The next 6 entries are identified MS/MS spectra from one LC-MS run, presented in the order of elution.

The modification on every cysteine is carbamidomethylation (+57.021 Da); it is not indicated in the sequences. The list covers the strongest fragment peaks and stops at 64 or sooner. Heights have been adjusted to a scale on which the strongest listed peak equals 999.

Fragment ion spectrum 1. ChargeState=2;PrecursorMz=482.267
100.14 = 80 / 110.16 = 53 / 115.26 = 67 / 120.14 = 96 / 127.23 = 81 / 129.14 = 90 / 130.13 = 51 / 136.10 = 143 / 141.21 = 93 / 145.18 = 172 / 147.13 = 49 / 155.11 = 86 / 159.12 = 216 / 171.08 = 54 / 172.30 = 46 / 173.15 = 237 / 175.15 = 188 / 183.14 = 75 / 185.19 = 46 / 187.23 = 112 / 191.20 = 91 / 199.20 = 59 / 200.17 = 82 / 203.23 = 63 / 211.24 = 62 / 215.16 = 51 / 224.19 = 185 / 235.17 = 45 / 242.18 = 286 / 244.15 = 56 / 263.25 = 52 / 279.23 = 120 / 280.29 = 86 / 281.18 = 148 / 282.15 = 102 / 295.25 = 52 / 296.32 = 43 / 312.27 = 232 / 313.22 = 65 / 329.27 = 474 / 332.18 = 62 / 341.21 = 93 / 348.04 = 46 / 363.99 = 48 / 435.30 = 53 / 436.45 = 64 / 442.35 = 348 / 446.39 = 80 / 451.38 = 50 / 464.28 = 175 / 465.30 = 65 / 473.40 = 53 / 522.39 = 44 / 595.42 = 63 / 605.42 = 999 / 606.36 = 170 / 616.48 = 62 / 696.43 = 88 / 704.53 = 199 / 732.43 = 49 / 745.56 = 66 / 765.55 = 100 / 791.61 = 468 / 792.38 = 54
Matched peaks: 175.15 y1; 329.27 y3; 442.35 y4; 605.42 y5; 704.53 y6; 791.61 y7; 173.15 b2; 522.39 b5; 732.43 b7; 215.16 y2-NH3; 312.27 y3-NH3; 155.11 b2-H2O; 242.18 b3-H2O; 341.21 b4-H2O; 145.18 a2; 473.40 parent-H2O++; 136.10 imm. Y; 606.36 y5 iso1
Top candidate: ATSVYLPGR
Est. probability: 99%
Mods: none
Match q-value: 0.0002
Protein: Ribonuclease R (rnr, Q9RXG0)
Order not fixed by the main ion series: A1-T2

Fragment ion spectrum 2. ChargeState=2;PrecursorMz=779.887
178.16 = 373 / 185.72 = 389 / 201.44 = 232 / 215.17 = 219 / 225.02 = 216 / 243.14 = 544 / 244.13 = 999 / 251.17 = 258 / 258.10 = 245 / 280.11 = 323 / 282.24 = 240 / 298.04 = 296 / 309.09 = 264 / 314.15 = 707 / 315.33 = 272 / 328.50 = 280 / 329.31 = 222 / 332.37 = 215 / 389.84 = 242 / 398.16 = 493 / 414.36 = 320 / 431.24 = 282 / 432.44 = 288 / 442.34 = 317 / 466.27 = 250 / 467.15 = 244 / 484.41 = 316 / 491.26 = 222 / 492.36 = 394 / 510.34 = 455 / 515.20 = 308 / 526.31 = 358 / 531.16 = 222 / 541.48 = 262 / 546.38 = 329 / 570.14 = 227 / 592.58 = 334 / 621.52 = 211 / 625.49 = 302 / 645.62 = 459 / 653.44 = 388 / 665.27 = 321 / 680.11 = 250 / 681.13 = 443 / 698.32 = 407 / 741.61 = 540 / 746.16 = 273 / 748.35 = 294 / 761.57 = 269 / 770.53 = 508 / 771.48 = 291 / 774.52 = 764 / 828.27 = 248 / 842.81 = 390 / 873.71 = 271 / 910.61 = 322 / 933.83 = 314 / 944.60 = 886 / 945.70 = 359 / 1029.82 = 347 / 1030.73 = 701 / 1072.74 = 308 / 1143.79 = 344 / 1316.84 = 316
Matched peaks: 432.44 y4; 546.38 y6; 645.62 y7; 774.52 y8; 873.71 y9; 944.60 y10; 1072.74 y12; 1316.84 y14; 243.14 b2; 526.31 b5-H2O; 215.17 a2; 945.70 y10 iso1
Top candidate: ELEDGAAVEVGGVSAR
Est. probability: 99%
Mods: none
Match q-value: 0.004
Protein: Aminomethyltransferase folate-binding domain-containing protein (DR_0358, Q9RXF5)
Order not fixed by the main ion series: E1-L2, E3-D4, G5-A6, V13-R16

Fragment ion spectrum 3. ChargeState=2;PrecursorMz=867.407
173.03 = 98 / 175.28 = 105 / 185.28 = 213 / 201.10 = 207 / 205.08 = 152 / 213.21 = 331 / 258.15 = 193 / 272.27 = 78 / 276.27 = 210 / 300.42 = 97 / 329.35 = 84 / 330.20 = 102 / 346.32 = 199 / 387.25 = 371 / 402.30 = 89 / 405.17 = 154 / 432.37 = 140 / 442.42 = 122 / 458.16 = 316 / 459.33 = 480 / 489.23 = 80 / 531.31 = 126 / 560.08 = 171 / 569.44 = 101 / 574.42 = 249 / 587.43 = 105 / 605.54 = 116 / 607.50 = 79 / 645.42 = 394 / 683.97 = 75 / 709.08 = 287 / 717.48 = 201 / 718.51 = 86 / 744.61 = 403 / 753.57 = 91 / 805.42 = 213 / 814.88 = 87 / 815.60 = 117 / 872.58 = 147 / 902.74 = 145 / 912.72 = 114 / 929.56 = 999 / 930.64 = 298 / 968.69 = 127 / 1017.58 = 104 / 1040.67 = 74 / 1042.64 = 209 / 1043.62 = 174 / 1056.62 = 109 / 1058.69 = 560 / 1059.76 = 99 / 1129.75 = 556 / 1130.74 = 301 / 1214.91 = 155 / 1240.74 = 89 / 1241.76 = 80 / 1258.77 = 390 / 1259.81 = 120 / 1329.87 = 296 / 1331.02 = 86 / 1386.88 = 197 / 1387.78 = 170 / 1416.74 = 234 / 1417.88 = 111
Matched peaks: 175.28 y1; 346.32 y3; 459.33 y4; 574.42 y5; 645.42 y6; 744.61 y7; 872.58 y8; 929.56 y9; 1058.69 y10; 1129.75 y11; 1258.77 y12; 1329.87 y13; 1386.88 y14; 201.10 b2; 405.17 b4; 805.42 b8; 272.27 y2-NH3; 329.35 y3-NH3; 442.42 y4-NH3; 1040.67 y10-H2O; 1240.74 y12-H2O; 330.20 b3-H2O; 387.25 b4-H2O; 587.43 b6-H2O; 930.64 y9 iso1; 1059.76 y10 iso1; 1130.74 y11 iso1; 1241.76 y12-H2O iso1; 1259.81 y12 iso1; 1331.02 y13 iso1; 1387.78 y14 iso1
Top candidate: EAFGAEAEGQVADLGNR
Est. probability: 99%
Mods: none
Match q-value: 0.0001
Protein: Probable manganese-dependent inorganic pyrophosphatase (ppaC, Q9RRB7)
Order not fixed by the main ion series: E1-A2, G15-N16

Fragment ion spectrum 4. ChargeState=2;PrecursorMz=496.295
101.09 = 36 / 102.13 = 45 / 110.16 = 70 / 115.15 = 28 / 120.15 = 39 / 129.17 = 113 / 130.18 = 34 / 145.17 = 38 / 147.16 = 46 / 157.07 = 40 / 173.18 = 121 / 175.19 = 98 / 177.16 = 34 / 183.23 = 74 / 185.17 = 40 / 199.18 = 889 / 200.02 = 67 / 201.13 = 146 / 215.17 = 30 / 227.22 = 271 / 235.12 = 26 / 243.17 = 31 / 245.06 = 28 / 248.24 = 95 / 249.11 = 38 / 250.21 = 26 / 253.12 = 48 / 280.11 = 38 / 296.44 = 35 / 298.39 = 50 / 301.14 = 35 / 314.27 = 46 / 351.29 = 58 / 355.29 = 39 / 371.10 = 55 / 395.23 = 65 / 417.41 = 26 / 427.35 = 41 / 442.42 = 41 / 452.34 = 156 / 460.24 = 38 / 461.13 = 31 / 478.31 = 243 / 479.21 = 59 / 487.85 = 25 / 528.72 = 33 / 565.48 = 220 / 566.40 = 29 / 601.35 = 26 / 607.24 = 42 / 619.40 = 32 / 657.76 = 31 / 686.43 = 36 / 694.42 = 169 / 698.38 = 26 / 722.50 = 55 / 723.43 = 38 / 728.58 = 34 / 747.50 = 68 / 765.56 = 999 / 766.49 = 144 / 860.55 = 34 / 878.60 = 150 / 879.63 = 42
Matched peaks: 147.16 y1; 248.24 y2; 395.23 y3; 452.34 y4; 565.48 y5; 694.42 y6; 765.56 y7; 878.60 y8; 227.22 b2; 298.39 b3; 427.35 b4; 129.17 y1-H2O; 747.50 y7-H2O; 860.55 y8-H2O; 199.18 a2; 120.15 imm. F; 566.40 y5 iso1; 766.49 y7 iso1; 879.63 y8 iso1
Top candidate: LLAELGFTK
Est. probability: 99%
Mods: none
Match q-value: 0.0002
Protein: Probable ABC transporter-binding protein DR_1571 (DR_1571, Q9RU24)
Order not fixed by the main ion series: none

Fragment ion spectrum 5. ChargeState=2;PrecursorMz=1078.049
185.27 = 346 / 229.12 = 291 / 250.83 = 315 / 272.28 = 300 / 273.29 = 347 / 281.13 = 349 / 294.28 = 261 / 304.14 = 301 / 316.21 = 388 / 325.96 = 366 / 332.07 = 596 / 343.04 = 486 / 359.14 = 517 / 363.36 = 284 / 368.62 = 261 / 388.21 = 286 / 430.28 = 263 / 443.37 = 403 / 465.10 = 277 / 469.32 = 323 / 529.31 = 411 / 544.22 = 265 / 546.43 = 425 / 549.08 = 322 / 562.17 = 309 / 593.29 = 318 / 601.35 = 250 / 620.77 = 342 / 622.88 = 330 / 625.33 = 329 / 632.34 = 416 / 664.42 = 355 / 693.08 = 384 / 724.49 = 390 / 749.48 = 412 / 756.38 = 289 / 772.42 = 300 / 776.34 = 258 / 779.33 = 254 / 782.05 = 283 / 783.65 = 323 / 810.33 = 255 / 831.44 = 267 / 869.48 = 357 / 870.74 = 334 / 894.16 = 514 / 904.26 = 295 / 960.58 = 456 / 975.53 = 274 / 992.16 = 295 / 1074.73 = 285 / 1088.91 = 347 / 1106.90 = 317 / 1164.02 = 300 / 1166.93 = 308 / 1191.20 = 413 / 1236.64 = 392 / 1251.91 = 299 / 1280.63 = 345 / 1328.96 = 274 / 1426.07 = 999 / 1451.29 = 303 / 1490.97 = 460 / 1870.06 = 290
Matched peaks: 272.28 y2; 359.14 y3; 430.28 y4; 593.29 y5; 1426.07 y12; 443.37 b4; 185.27 a2
Top candidate: VLETSSLDFSELQLYASPR
Est. probability: 90%
Mods: none
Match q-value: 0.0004
Protein: Aspartate-semialdehyde dehydrogenase (asd, Q9RSW3)
Order not fixed by the main ion series: V1-T4, S5-L7, D8-L14, P18-R19

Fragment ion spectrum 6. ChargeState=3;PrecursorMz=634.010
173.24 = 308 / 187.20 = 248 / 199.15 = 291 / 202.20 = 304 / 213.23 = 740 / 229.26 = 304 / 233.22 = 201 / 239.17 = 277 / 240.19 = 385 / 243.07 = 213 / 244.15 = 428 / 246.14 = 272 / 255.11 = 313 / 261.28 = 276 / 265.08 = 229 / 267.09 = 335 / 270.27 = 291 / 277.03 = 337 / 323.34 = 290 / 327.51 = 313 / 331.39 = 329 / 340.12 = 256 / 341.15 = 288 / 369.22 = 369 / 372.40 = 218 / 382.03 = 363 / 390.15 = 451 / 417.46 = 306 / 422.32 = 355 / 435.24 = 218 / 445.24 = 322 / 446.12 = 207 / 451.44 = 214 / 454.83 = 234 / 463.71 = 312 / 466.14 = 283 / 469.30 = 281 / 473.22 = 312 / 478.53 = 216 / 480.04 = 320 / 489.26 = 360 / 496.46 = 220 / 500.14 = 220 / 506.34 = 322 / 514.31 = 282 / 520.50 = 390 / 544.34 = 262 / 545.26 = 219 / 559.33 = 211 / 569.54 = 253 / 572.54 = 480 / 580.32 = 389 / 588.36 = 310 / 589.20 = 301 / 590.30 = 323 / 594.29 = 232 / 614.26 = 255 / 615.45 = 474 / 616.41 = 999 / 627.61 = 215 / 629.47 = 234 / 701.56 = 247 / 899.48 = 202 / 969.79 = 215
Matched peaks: 588.36 y5; 701.56 y6; 466.14 y9++; 594.29 y11++; 213.23 b2; 341.15 b4
Top candidate: VLAGVWSQEAASIAQEIK
Est. probability: 90%
Mods: none
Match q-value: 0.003
Order not fixed by the main ion series: V1-L2, A3-G4, V5-S7, Q8-E9, A10-S12, A14-K18

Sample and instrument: Proteolysis was carried out with trypsin. Fragmentation mode: HCD. Fragment masses are of low resolution, good to about 0.5 m/z.